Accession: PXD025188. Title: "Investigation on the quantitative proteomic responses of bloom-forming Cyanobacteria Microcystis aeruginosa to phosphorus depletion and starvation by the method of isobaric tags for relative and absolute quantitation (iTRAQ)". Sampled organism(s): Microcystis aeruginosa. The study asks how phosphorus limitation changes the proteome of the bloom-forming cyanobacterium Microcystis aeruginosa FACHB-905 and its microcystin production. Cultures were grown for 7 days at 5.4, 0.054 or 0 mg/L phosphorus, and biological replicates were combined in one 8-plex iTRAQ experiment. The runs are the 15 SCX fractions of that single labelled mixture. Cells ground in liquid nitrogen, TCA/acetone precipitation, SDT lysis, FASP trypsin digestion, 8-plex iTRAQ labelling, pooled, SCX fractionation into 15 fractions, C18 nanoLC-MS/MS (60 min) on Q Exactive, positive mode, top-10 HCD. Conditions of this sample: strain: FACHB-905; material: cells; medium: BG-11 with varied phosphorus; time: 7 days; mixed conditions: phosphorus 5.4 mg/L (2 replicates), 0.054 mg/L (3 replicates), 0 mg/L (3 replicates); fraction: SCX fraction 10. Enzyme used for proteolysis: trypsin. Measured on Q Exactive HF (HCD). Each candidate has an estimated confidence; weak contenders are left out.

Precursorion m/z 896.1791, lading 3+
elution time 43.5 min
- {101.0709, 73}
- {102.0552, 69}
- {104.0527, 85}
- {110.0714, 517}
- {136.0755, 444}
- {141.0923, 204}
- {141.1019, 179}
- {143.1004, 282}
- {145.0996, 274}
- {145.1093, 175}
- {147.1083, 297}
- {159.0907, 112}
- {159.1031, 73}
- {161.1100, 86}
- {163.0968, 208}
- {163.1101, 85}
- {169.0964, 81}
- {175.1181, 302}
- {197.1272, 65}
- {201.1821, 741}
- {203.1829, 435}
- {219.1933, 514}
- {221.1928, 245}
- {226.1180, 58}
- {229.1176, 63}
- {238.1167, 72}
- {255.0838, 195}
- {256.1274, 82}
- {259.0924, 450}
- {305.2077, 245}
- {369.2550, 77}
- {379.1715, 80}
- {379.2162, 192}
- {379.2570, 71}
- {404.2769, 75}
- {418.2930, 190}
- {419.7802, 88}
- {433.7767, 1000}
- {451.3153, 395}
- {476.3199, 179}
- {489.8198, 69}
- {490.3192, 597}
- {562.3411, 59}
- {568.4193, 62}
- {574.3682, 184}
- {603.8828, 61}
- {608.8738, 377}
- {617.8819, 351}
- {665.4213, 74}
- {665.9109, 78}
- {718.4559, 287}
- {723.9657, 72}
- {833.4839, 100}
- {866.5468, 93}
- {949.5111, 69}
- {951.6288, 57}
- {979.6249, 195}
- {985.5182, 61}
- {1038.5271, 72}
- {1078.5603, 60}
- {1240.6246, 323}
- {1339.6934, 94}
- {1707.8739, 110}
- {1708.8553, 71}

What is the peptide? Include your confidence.
(itraq8)-K(itraq8)EIPASIVYEDDLVLAFR
Probability: 0.99

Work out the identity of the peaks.
  102.0552 imm. E
  136.0755 imm. Y
  175.1181 y1
  238.1167 internal PAS-H2O
  256.1274 internal PAS
  369.2550 b1^2+
  433.7767 b2^2+
  490.3192 b3^2+
  574.3682 b5^2+
  608.8738 b6-H2O^2+
  617.8819 b6^2+
  665.4213 b7-H2O^2+
  665.9109 b7-NH3^2+
  718.4559 y6
  723.9657 b8^2+
  833.4839 y7
  866.5468 b2
  951.6288 a3
  979.6249 b3
  1240.6246 y10
  1339.6934 y11
  1707.8739 y15

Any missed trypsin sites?
1, namely after K1.

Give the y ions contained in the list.
y1, y6, y7, y10, y11 and y15.